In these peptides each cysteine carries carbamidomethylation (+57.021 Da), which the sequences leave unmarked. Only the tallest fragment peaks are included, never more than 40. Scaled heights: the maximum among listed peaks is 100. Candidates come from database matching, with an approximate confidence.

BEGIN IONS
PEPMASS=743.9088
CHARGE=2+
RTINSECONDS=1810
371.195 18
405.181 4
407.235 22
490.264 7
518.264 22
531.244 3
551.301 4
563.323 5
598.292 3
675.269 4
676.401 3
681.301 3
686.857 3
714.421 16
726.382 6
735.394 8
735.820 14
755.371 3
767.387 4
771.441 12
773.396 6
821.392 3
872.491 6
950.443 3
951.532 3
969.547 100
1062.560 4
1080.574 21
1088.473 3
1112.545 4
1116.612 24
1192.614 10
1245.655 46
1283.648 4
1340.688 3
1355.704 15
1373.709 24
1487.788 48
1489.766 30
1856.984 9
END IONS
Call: IQEFPTGPPIPYK
Match confidence: 99%
Modified residues: none; Molecular formula: C72H107N15O19; Intensity explained: 70%; Bonds covered: 9 of 12; Order not fixed by the main ion series: P8-I10, P11-Y12
Assignments: b3 (371.195); int. QEF (405.181); y3 (407.235); a4 (490.264); b4 (518.264); int. PTGPPI (563.323); b5-17 (598.292); y6 (714.421); precursor-17(2+) (735.394); b7-18 (755.371); y7 (771.441); b7 (773.396); y8 (872.491); y9-18 (951.532); y9 (969.547); b10-18 (1062.560); b10 (1080.574); y10 (1116.612); y11 (1245.655); b12 (1340.688); y12-18 (1355.704); y12 (1373.709)

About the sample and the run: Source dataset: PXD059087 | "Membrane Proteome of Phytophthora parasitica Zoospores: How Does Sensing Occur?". The sample comes from Phytophthora nicotianae. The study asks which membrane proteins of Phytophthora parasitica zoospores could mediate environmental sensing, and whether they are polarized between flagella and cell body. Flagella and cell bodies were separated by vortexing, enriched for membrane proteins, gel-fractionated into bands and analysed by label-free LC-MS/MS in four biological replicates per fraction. Sample conditions: material: zoospore flagella membrane fraction; time: zoospore stage; medium: V8 liquid medium, then 2% water agar for 7 days, zoospores released in water; extract: membrane-enriched (Mem-PER), SDS-PAGE gel band in-gel tryptic digest. Digestion was done with trypsin. For these measurements the instrument was timsTOF Pro.